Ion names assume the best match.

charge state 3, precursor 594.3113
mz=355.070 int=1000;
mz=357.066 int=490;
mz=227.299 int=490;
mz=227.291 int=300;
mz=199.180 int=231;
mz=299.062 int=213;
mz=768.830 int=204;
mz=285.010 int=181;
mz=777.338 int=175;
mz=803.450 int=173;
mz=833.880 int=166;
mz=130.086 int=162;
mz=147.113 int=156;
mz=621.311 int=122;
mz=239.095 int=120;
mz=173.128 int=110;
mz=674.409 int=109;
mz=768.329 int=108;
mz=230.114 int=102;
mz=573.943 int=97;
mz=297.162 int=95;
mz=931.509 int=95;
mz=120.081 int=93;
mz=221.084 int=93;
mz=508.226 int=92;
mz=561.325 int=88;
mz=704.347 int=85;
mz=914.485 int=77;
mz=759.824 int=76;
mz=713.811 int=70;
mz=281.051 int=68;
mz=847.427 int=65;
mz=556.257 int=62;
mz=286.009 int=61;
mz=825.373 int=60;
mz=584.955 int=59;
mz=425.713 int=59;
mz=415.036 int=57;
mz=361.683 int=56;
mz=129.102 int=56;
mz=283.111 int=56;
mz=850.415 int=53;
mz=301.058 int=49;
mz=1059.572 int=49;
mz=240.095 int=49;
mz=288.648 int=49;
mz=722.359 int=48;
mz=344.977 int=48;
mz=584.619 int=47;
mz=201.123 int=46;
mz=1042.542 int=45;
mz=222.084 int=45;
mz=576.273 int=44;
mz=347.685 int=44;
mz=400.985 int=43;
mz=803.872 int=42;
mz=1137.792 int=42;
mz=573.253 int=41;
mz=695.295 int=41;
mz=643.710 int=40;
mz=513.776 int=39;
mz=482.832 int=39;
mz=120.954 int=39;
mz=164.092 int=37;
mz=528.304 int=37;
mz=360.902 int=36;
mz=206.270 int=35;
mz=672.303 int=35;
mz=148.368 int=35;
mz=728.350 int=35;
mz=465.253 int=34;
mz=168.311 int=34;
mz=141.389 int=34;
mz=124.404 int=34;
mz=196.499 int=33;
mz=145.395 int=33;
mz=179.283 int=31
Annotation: y1-H2O 129.102 | y1-NH3 130.086 | y1 147.113 | y3²⁺ 173.128 | b7²⁺ 361.683 | b8²⁺ 425.713 | b5 508.226 | y5 561.325 | b6 621.311 | y6 674.409 | b7-H2O 704.347 | b7 722.359 | y7 803.450 | b8 850.415 | y8-NH3 914.485 | y8 931.509 | y9-NH3 1042.542 | y9 1059.572
Peptide call: GQHGQITQQELDTVVK
Est. probability: 99%
Bond coverage: 9 of 15 | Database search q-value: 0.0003 | Protein's organism: Homo sapiens | Termini: one end was not made by the enzyme

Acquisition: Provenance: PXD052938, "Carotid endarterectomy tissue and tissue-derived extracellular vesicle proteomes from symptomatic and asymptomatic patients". Biological source: Homo sapiens. Protease used: trypsin. Acquired on Orbitrap Exploris 480 with HCD.